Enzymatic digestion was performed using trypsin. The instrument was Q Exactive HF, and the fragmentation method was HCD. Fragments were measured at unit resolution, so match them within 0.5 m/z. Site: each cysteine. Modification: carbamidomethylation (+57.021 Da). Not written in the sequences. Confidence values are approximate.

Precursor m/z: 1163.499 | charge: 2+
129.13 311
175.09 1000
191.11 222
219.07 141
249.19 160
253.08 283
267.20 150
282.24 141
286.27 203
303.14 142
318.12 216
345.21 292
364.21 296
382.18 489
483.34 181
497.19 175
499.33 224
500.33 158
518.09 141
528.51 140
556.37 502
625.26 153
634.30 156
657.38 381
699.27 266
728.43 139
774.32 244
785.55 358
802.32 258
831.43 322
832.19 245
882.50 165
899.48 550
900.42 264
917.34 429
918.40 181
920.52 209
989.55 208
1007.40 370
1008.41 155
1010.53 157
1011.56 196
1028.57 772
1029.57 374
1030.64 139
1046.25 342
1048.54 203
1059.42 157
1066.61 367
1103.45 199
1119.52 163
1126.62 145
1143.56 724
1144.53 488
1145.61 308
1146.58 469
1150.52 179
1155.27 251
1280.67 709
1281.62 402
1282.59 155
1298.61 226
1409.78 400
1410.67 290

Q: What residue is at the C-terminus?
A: R, arginine.

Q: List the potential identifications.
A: FASDDEHDEHDENGATGPVKR - near certain

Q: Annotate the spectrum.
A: 175.09 -> y1, 303.14 -> y2, 499.33 -> y4, 556.37 -> y5, 657.38 -> y6, 728.43 -> y7, 785.55 -> y8, 899.48 -> y9, 1028.57 -> y10, 1143.56 -> y11, 1280.67 -> y12, 1409.78 -> y13, 831.43 -> y15^2, 219.07 -> b2, 802.32 -> b7, 917.34 -> b8, 1046.25 -> b9, 1298.61 -> b11, 286.27 -> y2-NH3, 882.50 -> y9-NH3, 1010.53 -> y10-H2O, 1011.56 -> y10-NH3, 1126.62 -> y11-NH3, 191.11 -> a2, 774.32 -> a7, 900.42 -> y9 isotope, 918.40 -> b8 isotope, 1029.57 -> y10 isotope, 1144.53 -> y11 isotope, 1281.62 -> y12 isotope, 1410.67 -> y13 isotope